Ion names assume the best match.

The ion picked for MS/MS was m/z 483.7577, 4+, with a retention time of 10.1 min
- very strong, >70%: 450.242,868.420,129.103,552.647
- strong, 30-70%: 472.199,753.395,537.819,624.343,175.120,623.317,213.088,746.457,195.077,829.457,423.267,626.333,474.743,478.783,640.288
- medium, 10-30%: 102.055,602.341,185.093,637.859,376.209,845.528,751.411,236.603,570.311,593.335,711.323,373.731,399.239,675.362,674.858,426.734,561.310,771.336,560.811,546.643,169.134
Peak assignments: 175.120 [y1 +R], 746.457 [y6], 373.731 [y6²⁺], 845.528 [y7 +V], 423.267 [y7²⁺], 537.819 [y9²⁺ +TQ], 602.341 [y10²⁺ +E], 637.859 [y11²⁺ +A], 552.647 [y15³⁺], 478.783 [y8-NH3²⁺], 593.335 [y10-H2O²⁺], 213.088 [b2-CH4SO], 472.199 [b4-H2O], 236.603 [b4-H2O²⁺], 640.288 [b6-H2O], 711.323 [b7-H2O], 102.055 [a1]
Interpretation: EM[+15.9949]GRPAAETQVSDKIKR - high, 90%
Mods: oxidation on M2
Chemical formula: C79H138N26O28S
Calculated mass: 1930.9895 Da
Cleavages seen: 7 of 16
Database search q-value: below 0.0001
Source protein: Small ribosomal subunit protein eS8 (rps8e, P61300)
Species: Methanococcus maripaludis
Neutral mass: 1931.002 Da
Stretches of unproven order: E1-M2, G3-A6, T9-Q10, S12-K16

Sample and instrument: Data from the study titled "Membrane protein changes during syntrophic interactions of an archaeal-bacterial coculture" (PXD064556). The study covers Nitratidesulfovibrio vulgaris str. Hildenborough and Methanococcus maripaludis S2. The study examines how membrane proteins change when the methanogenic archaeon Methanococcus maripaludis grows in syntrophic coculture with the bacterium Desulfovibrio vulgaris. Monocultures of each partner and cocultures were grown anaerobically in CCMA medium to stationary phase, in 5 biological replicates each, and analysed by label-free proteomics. The sample: material: whole cells; medium: CCMA medium, anaerobic, 37 °C; time: stationary phase. Proteolysis: trypsin. Spectra were acquired by HCD fragmentation; the instrument was Orbitrap Exploris 480.